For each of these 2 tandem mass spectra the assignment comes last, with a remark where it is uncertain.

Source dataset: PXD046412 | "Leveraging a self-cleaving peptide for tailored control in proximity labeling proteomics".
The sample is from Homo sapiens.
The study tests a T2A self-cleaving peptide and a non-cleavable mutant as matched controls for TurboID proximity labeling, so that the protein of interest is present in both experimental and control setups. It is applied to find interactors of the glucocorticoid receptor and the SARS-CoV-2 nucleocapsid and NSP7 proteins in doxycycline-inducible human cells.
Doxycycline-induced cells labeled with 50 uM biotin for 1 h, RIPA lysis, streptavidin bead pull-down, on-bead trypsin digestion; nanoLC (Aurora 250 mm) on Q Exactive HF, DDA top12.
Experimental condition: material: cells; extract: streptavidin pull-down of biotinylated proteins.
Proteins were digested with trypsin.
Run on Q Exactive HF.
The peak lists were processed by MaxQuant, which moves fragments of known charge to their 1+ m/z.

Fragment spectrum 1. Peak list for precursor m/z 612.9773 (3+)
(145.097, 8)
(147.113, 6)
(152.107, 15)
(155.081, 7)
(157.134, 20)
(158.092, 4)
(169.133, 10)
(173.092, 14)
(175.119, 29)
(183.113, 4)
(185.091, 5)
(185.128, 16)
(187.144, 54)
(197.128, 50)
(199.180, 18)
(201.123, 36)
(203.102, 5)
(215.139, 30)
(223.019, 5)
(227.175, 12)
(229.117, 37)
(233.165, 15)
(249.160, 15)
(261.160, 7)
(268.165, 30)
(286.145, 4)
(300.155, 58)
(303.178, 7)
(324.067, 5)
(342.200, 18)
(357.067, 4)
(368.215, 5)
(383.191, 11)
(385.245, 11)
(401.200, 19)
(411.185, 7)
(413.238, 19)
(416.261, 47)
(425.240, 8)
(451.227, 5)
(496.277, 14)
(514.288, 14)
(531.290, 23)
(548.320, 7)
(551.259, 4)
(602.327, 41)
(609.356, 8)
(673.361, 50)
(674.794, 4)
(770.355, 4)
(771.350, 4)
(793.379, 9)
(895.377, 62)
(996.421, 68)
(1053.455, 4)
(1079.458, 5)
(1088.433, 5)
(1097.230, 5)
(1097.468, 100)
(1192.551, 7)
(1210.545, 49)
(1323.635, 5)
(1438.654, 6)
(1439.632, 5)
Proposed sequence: LTAIDILTTC[Cysteinyl]AADIQR (very likely)
Formula: C76H133N21O27S2 | Theoretical neutral mass: 1835.9121 Da | Precursor mass error: -1.1 ppm | Explained intensity: 85%
Peak annotations: int(TA-CO) 145.097, int(TA-H2O) 155.081, int(AI-CO) 157.134, y1-NH3 158.092, int(TA) 173.092, y1 175.119, int(TT-H2O) 185.091, int(AI) 185.128, a2 187.144, b2-H2O 197.128, int(IL-CO) 199.180, int(ID-CO) 201.123, int(TT) 203.102, b2 215.139, int(IL) 227.175, int(ID) 229.117, b3-H2O 268.165, y2-NH3 286.145, int(AID) 300.155, y2 303.178, int(TC[Cysteinyl]) 324.067, int(IDI) 342.200, int(TAID) 401.200, int(AIDI) 413.238, y3 416.261, b5-H2O 496.277, b5 514.288, y4 531.290, y5 602.327, b6-H2O 609.356, y6 673.361, y7 895.377, y8 996.421, y9-H2O 1079.458, y9 1097.468, y10-H2O 1192.551, y10 1210.545, y11 1323.635, y12 1438.654

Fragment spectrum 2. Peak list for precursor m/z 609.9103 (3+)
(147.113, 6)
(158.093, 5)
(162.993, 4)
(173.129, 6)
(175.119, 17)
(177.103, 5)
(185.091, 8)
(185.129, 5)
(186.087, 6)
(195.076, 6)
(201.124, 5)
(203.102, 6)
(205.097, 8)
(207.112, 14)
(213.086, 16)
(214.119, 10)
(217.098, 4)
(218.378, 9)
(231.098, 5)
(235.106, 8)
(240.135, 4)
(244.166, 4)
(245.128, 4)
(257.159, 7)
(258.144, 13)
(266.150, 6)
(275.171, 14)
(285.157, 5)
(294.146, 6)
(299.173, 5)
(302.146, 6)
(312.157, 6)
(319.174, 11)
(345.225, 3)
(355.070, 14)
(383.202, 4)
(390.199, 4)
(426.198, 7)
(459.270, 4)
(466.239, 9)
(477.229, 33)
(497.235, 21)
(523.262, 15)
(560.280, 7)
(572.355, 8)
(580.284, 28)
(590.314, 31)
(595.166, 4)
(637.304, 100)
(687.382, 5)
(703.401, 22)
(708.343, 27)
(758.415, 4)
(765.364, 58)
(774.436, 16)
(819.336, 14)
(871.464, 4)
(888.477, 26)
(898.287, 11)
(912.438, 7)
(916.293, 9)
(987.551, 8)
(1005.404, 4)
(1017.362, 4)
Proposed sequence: FSSC[Cysteinyl]GGGGGSFGAGGGFGSR (likely)
Peak annotations: y1-NH3 158.093, y1 175.119, int(FG-CO) 177.103, int(GAG) 186.087, int(FG) 205.097, a2 207.112, b2-H2O 217.098, b2 235.106, y2-NH3 245.128, a3 294.146, y3-NH3 302.146, y3 319.174, y4 466.239, y5 523.262, y6 580.284, y7 637.304, y8 708.343, y9 765.364, b10-H2O 898.287, y10 912.438, b10 916.293